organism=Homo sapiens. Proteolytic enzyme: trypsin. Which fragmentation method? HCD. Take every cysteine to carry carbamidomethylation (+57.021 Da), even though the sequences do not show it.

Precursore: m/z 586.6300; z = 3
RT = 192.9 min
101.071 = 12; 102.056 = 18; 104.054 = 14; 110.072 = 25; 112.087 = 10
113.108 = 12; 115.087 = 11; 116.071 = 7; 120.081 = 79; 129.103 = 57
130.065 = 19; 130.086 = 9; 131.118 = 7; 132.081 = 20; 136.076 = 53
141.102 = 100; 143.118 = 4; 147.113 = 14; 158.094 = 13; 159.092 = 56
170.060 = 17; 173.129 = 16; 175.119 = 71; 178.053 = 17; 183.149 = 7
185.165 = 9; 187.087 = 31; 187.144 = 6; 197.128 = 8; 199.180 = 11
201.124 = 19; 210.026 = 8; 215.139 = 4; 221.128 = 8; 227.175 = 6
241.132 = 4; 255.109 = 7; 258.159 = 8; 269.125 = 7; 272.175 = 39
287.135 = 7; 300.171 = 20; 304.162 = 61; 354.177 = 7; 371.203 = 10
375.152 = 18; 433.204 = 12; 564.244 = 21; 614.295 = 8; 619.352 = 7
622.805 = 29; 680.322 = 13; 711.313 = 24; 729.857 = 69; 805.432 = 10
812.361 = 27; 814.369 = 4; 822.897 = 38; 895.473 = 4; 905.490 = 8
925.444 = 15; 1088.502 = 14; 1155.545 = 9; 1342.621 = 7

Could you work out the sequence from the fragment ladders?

For the precursor at m/z 586.6300 in charge state 3+, the neutral mass is 1756.868 Da.

Beginning at water plus a proton (19.018), read the y ions from the C-terminus:
y1 175.119: +156.101 = R
y2 304.162: +129.043 = E
y3 433.204: +129.042 = E
y4 564.244: +131.040 = M
y5 711.313: +147.069 = F
y6 812.361: +101.048 = T
y7 925.444: +113.083 = L/I
y8 1088.502: +163.058 = Y
Last y ion to whole peptide (MH+): 669.37 = residues left unassigned

Reading, N- to C-terminus: (669.37 Da)YLTFMEER (unresolved stretches are given as masses). Leu and Ile weigh the same, so both are written L.

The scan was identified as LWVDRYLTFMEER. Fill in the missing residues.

669.37: LWVDR, 669.360 by calculation
Total: 1756.861 Da calculated, 1756.868 Da from the precursor.

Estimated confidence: confident, 99%
Interpreted peaks: 175.119 [y1], 304.162 [y2], 433.204 [y3], 564.244 [y4], 711.313 [y5], 812.361 [y6], 925.444 [y7], 1088.502 [y8], 622.805 [y9²⁺], 680.322 [y10²⁺], 729.857 [y11²⁺], 822.897 [y12²⁺], 300.171 [b2], 158.094 [y1-NH3], 287.135 [y2-NH3], 614.295 [y9-NH3²⁺], 1342.621 [y10-NH3], 272.175 [a2], 187.144 [LT-CO internal], 197.128 [LT-H2O internal], 215.139 [LT internal], 371.203 [VDR internal], 102.056 [Imm-E], 104.054 [Imm-M], 112.087 [Imm-R-NH3], 120.081 [Imm-F], 136.076 [Imm-Y], 159.092 [Imm-W]